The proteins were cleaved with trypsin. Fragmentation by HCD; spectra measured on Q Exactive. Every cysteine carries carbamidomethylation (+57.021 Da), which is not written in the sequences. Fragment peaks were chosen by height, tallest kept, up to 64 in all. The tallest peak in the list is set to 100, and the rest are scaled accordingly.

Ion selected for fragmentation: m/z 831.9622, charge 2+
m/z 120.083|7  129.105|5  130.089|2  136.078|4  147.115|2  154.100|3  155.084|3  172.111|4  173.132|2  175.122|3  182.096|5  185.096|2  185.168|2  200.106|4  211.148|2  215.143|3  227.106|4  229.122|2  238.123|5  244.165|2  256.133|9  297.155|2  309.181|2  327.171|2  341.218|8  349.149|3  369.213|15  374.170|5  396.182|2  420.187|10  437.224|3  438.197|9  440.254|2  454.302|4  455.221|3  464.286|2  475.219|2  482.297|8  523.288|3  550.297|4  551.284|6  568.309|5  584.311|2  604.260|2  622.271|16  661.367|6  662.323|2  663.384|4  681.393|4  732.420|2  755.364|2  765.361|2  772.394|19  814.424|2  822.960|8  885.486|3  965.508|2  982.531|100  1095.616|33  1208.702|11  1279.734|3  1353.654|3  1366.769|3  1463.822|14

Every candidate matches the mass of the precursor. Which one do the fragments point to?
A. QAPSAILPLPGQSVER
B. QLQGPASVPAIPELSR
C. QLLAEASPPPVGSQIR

Answer: A (QAPSAILPLPGQSVER).

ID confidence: 0.99
Peak assignments: 172.11 a2 | 175.12 y1 | 182.10 b2-H2O | 200.11 b2 | 297.16 b3 | 369.21 internal PSAI | 438.20 b5-NH3 | 455.22 b5 | 482.30 internal PSAIL | 550.30 b6-H2O | 551.28 b6-NH3 | 568.31 b6 | 663.38 b7-H2O | 681.39 b7 | 732.42 y14^2 | 755.36 y7-NH3 | 772.39 y7 | 822.96 p-H2O^2 | 885.49 y8 | 965.51 y9-NH3 | 982.53 y9 | 1095.62 y10 | 1208.70 y11 | 1279.73 y12 | 1366.77 y13 | 1463.82 y14